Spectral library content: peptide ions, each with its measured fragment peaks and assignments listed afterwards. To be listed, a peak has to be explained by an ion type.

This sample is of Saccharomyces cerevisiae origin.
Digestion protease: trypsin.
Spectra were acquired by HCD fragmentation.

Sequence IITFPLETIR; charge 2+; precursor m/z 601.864
120.0812	44	Imm-F
175.1200	13	y1
199.1812	69	a2
227.1764	32	b2
310.2141	17	b3-H2O
328.2267	10	b3
364.7181	18	y6++
728.4324	99	y6
875.5062	17	y7
976.5499	100	y8
1089.6401	10	y9
Match confidence: high

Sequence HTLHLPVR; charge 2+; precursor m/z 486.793
110.0718	100	Imm-H
175.1196	21	y1
239.1151	10	b2
477.7874	7	precursor-H2O++
621.3858	7	y5
734.4737	14	y6
835.5204	9	y7
Match confidence: fairly high
Could also be: HTLHLVPR - very low

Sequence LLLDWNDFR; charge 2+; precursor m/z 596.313
120.0812	68	Imm-F
159.0924	8	Imm-W
175.1200	13	y1
199.1812	100	a2
201.1246	24	int LD-CO
227.1765	42	b2
229.1202	15	int LD
322.1888	52	y2
737.3449	59	y5
852.3658	70	y6
965.4489	80	y7
Match confidence: high

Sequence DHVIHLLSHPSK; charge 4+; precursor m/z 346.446
110.0717	100	Imm-H
129.1033	45	y1-H2O
130.0870	42	y1-NH3
147.1136	92	y1
166.1031	20	y3++
234.1462	23	y2
253.0937	20	b2
301.6560	13	b5++
317.6885	11	y11++++
331.1985	25	y3
352.1657	13	b3
465.2495	13	b4
555.2927	12	y5
Match confidence: high